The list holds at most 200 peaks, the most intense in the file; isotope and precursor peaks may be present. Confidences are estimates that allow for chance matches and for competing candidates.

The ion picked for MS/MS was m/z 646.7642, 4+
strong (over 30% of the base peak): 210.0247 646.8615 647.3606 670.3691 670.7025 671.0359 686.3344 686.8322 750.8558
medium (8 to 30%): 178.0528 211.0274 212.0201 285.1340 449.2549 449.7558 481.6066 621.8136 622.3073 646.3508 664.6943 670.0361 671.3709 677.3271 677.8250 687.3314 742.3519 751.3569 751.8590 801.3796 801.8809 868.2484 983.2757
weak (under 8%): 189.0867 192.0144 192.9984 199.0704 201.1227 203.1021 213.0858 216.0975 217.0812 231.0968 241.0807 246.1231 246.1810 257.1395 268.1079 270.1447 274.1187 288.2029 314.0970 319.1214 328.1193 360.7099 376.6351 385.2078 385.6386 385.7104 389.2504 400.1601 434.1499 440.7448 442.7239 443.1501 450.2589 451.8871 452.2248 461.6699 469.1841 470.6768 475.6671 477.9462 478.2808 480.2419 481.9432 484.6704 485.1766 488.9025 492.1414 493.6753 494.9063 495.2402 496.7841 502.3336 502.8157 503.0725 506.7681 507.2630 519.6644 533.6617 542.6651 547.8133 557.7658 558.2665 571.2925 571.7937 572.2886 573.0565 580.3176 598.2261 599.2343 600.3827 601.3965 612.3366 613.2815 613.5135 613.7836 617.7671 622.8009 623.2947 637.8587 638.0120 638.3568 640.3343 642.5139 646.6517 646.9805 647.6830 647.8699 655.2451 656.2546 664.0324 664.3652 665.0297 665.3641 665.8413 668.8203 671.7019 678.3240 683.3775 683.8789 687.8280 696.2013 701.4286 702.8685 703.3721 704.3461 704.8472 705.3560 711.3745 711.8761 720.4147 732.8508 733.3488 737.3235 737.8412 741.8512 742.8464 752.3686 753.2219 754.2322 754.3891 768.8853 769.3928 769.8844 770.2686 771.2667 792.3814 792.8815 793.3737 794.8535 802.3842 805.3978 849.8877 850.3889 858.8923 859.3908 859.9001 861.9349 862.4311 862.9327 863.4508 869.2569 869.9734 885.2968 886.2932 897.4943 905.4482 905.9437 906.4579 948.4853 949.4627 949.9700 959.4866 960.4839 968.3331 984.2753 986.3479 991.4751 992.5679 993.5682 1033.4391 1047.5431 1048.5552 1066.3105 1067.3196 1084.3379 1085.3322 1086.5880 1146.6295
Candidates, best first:
#1 FHDS(ph)EGDDTEETEDYRQFRK (0.99)
PTMs: phosphorylation on S4
Formula: C105H151N30O45P
Intensity explained: 43%
Backbone bonds with an ion: 12 of 19
Source protein: Bcl-2-associated transcription factor 1 (Bclaf1, Q8K019)
Order not fixed by the main ion series: F1-H2, S4-E5, Y15-K20
Assignments:
189.0867	DT-CO internal
199.0704	DT-H2O internal
203.1021	TE-CO internal
213.0858	TE-H2O internal
217.0812	DT internal
231.0968	TE internal
257.1395	a2
285.1340	b2
385.6386	b7-H3PO4 2+
400.1601	b3
440.7448	y6-NH3 2+
443.1501	b8-H3PO4 2+
449.2549	y6 2+
449.7558	y6 2+ isotope
450.2589	y6 2+ 2nd isotope
469.1841	b4-H3PO4
492.1414	b8 2+
493.6753	b9-H3PO4 2+
506.7681	y7 2+
507.2630	y7 2+ isotope
533.6617	b9-H2O 2+
542.6651	b9 2+
571.2925	y8 2+
571.7937	y8 2+ isotope
572.2886	y8 2+ 2nd isotope
598.2261	b5-H3PO4
599.2343	b5-H3PO4 isotope
621.8136	y9 2+
622.3073	y9 2+ isotope
622.8009	y9 2+ 2nd isotope
623.2947	y9 2+ 3rd isotope
655.2451	b6-H3PO4
656.2546	b6-H3PO4 isotope
677.3271	y10-H2O 2+
677.8250	y10-H2O 2+ isotope
678.3240	y10-H2O 2+ 2nd isotope
686.3344	y10 2+
686.8322	y10 2+ isotope
687.3314	y10 2+ 2nd isotope
687.8280	y10 2+ 3rd isotope
696.2013	b5
741.8512	y11-H2O 2+
742.3519	y11-H2O 2+ isotope
742.8464	y11-H2O 2+ 2nd isotope
750.8558	y11 2+
751.3569	y11 2+ isotope
751.8590	y11 2+ 2nd isotope
752.3686	y11 2+ 3rd isotope
753.2219	b6
754.2322	b6 isotope
770.2686	b7-H3PO4
771.2667	b7-H3PO4 isotope
792.3814	y12-H2O 2+
792.8815	y12-H2O 2+ isotope
793.3737	y12-H2O 2+ 2nd isotope
801.3796	y12 2+
801.8809	y12 2+ isotope
802.3842	y12 2+ 2nd isotope
849.8877	y13-H2O 2+
850.3889	y13-H2O 2+ isotope
858.8923	y13 2+
859.3908	y13 2+ isotope
859.9001	y13 2+ 2nd isotope
868.2484	b7
869.2569	b7 isotope
885.2968	b8-H3PO4
886.2932	b8-H3PO4 isotope
983.2757	b8
984.2753	b8 isotope
986.3479	b9-H3PO4
1066.3105	b9-H2O
1067.3196	b9-H2O isotope

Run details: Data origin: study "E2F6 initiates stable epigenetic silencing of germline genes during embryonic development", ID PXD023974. organism=Mus musculus. Sample conditions: strain: E14TG2a embryonic stem cells; material: nuclear extract; genotype: control (no tagged E2F6); treatment: anti-HA immunoprecipitation. The instrument was Q Exactive Plus.